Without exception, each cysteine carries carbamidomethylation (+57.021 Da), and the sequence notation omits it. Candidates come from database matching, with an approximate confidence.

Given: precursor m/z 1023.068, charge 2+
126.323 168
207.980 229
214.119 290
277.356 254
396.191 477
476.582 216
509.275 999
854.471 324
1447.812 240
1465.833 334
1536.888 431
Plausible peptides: {"(pyro)-QAVNLAGVLENVTLTTYKK": "60%", "other": "40%"}
Neutral mass: 2044.121 Da
Annotation:
214.119 → int. VN
396.191 → b4
509.275 → b5
1447.812 → y13-H2O
1465.833 → y13
1536.888 → y14

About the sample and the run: Species listed for the study: Spodoptera frugiperda and Trichoplusia ni. The sample: strain: High Five; material: cells; extract: tryptic peptides, high pH reversed-phase prefractionated; method: MaxQuant Andromeda peak list, HCD FTMS. The sample was digested using trypsin. Fragment peaks have been charge-reduced to 1+ wherever their charge could be determined.